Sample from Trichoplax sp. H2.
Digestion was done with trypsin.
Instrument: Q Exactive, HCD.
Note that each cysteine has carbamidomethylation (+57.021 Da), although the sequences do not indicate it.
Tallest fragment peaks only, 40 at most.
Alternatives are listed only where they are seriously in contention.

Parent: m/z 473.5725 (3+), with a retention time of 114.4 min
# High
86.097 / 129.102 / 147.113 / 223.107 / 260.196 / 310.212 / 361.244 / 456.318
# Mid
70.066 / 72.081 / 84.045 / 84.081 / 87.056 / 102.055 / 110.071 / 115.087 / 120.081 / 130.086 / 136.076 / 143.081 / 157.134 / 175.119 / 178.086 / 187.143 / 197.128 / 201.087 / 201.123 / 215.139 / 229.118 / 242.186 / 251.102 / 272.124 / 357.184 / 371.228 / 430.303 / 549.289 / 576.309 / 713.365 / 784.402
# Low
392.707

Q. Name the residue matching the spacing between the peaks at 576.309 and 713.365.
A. The observed gap, 137.056, agrees with the residue mass of histidine (H), 137.059.

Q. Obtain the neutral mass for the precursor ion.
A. 1417.696 Da, calculated as (m/z − 1.00728) × 3.

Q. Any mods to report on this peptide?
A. Modifications to report: none.

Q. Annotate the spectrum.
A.
- y(1), 175.119
- y(5), 576.309
- y(6), 713.365
- y(6)^2+, 357.184
- y(7), 784.402
- y(7)^2+, 392.707
- y(10)^2+, 549.289
- b(2), 251.102
- a(2), 223.107
- AAE internal, 272.124
- imm(E-H2O), 84.045
- imm(L/I), 86.097
- imm(N), 87.056
- imm(E), 102.055
- imm(H), 110.071
- imm(Y), 136.076

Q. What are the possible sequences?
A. SYAAEIAHNISSR
How sure: 99%

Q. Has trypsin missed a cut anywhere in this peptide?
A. No missed sites.

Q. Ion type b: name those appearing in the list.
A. b2.

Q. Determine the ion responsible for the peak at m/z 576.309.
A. That's y(5) at m/z 576.309, in other words the last 5 residues (NISSR), charge 1+.